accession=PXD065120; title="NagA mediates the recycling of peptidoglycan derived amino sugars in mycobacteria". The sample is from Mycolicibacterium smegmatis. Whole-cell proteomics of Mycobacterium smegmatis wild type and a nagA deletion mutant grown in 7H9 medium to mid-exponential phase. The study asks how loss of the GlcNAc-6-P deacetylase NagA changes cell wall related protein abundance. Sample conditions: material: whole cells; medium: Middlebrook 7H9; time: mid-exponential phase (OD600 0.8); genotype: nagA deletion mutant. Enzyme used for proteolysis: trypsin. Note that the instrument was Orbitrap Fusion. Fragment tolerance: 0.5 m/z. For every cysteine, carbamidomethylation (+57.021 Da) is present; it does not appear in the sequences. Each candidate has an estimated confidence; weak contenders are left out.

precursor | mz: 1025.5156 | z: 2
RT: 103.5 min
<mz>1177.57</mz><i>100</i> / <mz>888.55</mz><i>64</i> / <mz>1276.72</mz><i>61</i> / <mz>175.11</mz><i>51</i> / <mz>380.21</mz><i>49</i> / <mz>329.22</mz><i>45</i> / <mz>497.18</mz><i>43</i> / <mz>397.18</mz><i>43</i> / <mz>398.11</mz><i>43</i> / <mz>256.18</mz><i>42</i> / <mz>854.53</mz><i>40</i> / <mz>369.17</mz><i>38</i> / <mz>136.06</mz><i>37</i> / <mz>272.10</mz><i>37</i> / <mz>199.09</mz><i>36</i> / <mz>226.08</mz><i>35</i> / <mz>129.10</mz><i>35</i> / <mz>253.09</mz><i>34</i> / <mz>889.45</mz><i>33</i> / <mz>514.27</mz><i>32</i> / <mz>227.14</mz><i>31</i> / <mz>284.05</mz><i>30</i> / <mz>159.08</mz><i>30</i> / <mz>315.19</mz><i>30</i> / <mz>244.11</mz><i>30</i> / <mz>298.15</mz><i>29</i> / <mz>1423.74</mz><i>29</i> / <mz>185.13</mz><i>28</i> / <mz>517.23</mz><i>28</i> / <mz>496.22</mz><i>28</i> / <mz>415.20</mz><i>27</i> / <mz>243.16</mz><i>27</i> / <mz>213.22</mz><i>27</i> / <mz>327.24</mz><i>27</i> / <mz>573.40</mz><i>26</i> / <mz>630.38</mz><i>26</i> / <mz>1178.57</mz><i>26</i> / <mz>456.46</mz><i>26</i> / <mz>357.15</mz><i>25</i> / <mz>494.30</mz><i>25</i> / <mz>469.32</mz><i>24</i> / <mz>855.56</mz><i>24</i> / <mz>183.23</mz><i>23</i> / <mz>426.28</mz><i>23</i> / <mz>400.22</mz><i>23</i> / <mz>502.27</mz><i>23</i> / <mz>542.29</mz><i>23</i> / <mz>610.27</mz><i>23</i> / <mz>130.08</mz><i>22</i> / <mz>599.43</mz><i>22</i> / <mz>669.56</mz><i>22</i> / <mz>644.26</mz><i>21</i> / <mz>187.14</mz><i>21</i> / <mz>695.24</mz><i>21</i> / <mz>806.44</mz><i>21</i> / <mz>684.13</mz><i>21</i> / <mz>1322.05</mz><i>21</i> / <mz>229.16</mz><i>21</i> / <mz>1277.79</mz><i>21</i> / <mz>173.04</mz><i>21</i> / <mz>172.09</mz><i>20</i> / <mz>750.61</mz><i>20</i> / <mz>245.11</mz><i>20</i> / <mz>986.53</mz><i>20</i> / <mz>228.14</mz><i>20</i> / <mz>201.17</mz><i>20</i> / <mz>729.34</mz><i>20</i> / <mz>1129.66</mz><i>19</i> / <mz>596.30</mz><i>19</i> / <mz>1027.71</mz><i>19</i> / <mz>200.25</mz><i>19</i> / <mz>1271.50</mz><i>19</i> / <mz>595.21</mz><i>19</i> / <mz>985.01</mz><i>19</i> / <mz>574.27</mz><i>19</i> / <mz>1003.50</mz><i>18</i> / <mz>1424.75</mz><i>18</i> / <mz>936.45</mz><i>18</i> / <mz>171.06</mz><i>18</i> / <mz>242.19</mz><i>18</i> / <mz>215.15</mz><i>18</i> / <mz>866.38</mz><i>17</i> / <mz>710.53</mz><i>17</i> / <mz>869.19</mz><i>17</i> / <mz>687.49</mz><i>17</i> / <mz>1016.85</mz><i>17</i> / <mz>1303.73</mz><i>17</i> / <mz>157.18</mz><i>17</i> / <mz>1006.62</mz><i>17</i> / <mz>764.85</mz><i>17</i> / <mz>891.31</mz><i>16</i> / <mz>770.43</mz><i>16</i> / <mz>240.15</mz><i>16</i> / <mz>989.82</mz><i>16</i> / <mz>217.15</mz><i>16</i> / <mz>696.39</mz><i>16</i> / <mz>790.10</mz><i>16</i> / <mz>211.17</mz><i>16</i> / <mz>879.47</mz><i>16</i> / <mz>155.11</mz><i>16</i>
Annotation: 155.11 = b2-NH3 | 157.18 = y1-H2O | 172.09 = b2 | 175.11 = y1 | 215.15 = a3 | 226.08 = b3-NH3 | 243.16 = b3 | 272.10 = y2 | 329.22 = y3 | 397.18 = b5-H2O | 415.20 = b5 | 496.22 = b6-H2O | 497.18 = b6-NH3 | 514.27 = b6 | 599.43 = a7 | 610.27 = b7-NH3 | 888.55 = y8 | 889.45 = y8 13C | 986.53 = y9-NH3 | 1003.50 = y9 | 1177.57 = y11 | 1178.57 = y11 13C | 1276.72 = y12 | 1277.79 = y12 13C | 1423.74 = y13 | 1424.75 = y13 13C
Sequence: NGAGDVIFVSSDGFLLEGPR
Probability: 0.99
Mods: none
Molecular formula: C91H140N24O30
Precursor error: -0.0 ppm
Matched intensity: 34%
Cleavages seen: 12 of 19
From protein: Aminotransferase class IV (dat, I7GEU9)
Residues: 168-187